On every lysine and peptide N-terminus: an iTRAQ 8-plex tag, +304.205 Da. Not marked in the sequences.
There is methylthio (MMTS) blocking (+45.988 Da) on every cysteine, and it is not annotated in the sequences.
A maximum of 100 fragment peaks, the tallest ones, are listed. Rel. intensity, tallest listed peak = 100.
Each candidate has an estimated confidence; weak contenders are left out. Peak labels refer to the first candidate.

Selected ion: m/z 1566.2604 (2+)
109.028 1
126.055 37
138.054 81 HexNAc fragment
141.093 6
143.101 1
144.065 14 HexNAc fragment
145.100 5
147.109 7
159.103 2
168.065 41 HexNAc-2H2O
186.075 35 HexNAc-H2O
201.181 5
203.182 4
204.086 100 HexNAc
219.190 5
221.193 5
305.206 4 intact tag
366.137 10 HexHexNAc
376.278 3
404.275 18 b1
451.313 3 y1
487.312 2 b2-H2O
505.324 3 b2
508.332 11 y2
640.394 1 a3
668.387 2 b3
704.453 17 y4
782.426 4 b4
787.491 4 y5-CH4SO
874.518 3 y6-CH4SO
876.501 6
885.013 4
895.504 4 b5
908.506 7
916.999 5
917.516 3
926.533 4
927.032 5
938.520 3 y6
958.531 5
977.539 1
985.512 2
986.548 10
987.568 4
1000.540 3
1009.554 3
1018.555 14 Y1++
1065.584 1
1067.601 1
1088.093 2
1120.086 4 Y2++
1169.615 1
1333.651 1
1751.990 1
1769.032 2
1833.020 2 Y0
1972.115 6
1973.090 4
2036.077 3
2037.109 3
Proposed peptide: VTYN[+1298.4760]LSM[+15.9949]PVGK [0.90]
Modified residues: an N-glycan of composition HexNAc4Hex3 on N4 and oxidation on M7
Elemental formula: C118[13C]14H219N23[15N]2O58S
Calculated mass: 3130.5087 Da
Explained intensity: 69%
Bond coverage: 8 of 10
Observed mass: 3130.506 Da
Order taken from the database: S6-M7, P8-V9

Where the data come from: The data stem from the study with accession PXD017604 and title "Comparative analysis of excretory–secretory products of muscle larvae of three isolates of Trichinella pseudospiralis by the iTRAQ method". The biological source of the sample is Trichinella pseudospiralis. Proteolysis was carried out with trypsin. Acquisition was done on Q Exactive.